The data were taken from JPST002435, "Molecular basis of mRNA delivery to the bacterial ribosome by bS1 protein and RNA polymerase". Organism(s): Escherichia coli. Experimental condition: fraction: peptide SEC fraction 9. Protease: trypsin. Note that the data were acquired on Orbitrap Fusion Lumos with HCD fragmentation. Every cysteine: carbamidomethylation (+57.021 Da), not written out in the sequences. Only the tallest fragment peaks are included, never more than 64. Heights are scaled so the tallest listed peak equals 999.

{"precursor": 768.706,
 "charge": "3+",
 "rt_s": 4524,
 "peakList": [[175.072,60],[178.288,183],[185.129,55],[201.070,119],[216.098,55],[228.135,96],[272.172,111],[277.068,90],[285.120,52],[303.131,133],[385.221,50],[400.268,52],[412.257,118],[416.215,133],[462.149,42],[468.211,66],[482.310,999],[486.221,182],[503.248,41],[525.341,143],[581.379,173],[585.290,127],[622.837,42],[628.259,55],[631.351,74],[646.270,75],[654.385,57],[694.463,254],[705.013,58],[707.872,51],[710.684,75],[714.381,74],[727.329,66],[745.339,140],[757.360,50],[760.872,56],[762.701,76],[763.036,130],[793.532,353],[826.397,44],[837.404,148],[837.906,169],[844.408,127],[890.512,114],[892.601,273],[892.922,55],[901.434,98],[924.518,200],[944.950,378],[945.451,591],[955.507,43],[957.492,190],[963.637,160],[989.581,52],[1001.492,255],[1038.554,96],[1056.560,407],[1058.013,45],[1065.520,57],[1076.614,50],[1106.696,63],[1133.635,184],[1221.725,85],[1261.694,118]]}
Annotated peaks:
ion	m/z
b2	175.07
b3-H2O	285.12
b3	303.13
y3	385.22
b4	416.22
b5-NH3	486.22
b5	503.25
y18+++	710.68
y6	714.38
precursor-H2O+++	762.70
precursor-NH3+++	763.04
y14++	837.40
y14++ isotope	837.91
y15-NH3++	892.92
y15++	901.43
y8	924.52
y16++	944.95
y16++ isotope	945.45
y17++	1001.49
y9	1038.55
y18++	1065.52
Best match: SSQLSQFMDQNNPLSEITHK
Estimated probability: 90%
Chemical formula: C97H154N28O35S; Share of listed intensity explained: 35%; Taxon: Escherichia coli; Measured neutral mass: 2303.096 Da; Order not fixed by the main ion series: F7-N11, P13-L14, S15-I17, T18-K20